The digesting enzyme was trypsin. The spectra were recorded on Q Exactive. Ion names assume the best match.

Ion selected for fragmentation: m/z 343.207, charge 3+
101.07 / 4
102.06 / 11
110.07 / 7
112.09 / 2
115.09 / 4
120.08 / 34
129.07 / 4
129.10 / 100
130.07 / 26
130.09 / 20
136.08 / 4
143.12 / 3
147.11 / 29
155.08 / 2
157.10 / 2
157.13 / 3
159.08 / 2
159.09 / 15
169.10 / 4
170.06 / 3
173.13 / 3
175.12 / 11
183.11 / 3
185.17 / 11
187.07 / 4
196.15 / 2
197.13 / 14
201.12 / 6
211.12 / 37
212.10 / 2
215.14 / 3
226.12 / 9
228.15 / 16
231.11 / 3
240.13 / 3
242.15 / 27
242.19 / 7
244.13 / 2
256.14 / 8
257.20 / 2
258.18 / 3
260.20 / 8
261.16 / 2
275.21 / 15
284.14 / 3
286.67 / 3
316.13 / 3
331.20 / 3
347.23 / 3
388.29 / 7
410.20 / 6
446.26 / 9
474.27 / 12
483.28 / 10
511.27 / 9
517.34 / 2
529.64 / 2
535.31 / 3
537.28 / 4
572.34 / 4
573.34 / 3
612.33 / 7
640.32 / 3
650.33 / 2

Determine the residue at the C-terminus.
Lysine, i.e. K.

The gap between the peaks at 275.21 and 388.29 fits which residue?
The observed gap, 113.08, agrees with the residue mass of leucine or isoleucine (L/I), 113.08.

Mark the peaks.
  102.06 imm E
  112.09 imm R-NH3
  129.10 y1-H2O
  130.09 y1-NH3
  147.11 y1
  159.09 imm W
  211.12 b2-NH3
  228.15 b2
  256.14 b4^2+
  257.20 y2-H2O
  258.18 y2-NH3
  275.21 y2
  388.29 y3
  511.27 b4
  517.34 y4
  612.33 a5
  640.32 b5

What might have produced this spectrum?
ARPWELKK (secure, 99%)